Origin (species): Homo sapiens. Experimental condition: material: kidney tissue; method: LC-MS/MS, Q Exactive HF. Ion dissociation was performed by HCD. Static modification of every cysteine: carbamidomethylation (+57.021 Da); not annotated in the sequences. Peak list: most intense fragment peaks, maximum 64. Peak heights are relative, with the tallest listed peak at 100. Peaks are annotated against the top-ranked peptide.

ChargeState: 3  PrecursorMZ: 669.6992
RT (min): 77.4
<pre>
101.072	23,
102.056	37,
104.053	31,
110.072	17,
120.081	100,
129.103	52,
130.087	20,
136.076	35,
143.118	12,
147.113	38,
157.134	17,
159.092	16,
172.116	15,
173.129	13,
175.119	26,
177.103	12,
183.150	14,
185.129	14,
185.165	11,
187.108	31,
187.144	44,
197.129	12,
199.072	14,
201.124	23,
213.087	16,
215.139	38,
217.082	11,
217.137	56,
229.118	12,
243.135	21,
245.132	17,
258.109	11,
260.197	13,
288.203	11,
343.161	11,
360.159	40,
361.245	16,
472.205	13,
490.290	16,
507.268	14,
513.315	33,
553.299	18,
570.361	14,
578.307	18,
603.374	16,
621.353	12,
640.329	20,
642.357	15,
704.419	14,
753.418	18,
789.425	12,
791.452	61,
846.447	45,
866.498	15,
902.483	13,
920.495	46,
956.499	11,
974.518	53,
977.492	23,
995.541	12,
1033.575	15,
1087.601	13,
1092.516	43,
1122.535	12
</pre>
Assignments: 101.072 -> immonium Q; 102.056 -> immonium E; 129.103 -> y(1)-18; 130.087 -> y(1)-17; 147.113 -> y(1); 260.197 -> y(2); 361.245 -> y(3); 490.290 -> y(4); 570.361 -> b(5); 603.374 -> y(5); 704.419 -> y(6); 791.452 -> y(7); 902.483 -> y(8)-18; 920.495 -> y(8); 956.499 -> b(9)-18; 974.518 -> b(9); 1033.575 -> y(9); 1087.601 -> b(10)
Best candidate: KTVQLTSSELESTLETLK, firm
Mods: none; Molecular formula: C86H151N21O33; Precursor error: -1.3 ppm; Matched intensity: 32%; Bond coverage: 10 of 17; Protein match: Leucine-rich PPR motif-containing protein, mitochondrial (LRPPRC, P42704); Protein positions: 655-672; Residues the ladder does not order: K1-L5, T6-E9